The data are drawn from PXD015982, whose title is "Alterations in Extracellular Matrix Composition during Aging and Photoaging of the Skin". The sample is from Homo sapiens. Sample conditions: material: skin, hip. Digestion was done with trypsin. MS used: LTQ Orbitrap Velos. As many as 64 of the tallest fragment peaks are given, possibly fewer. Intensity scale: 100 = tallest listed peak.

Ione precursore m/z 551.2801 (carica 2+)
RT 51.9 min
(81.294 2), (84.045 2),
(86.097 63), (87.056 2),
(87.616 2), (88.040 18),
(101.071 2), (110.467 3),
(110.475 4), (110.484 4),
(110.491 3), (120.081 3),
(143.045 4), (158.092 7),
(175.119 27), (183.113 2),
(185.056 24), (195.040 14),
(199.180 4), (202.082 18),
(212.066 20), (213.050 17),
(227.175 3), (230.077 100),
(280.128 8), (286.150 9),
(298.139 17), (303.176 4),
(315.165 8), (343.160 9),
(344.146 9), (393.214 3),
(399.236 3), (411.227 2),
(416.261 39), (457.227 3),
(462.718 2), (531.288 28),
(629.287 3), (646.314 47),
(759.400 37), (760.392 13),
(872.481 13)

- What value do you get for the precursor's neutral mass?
  M = (m/z − 1.00728) × 2 = 1100.546 Da.

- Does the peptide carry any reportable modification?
  Negative.

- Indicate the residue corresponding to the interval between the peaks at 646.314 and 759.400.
  The step is 113.086; leucine or isoleucine (L/I) has residue mass 113.084 and matches it.

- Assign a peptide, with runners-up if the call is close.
  DNLLDDLQR
Assignment confidence: confident
Alternatives: nothing close

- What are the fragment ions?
  175.119 y1
303.176 y2
416.261 y3
531.288 y4
646.314 y5
759.400 y6
872.481 y7
230.077 b2
343.160 b3
158.092 y1-NH3
286.150 y2-NH3
399.236 y3-NH3
629.287 y5-NH3
212.066 b2-H2O
213.050 b2-NH3
88.040 a1
202.082 a2
315.165 a3
199.180 int. LL-CO
227.175 int. LL
344.146 int. LDD
457.227 int. LLDD
84.045 imm Q-NH3
86.097 imm L/I
87.056 imm N
101.071 imm Q

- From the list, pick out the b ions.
  b2 and b3.

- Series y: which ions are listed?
  y1, y2, y3, y4, y5, y6 and y7.

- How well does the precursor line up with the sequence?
  From the calculated m/z, 551.2804, an error of -0.5 ppm follows.

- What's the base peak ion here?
  m/z 230.077 is b2: the first 2 residues (DN), charge 1+.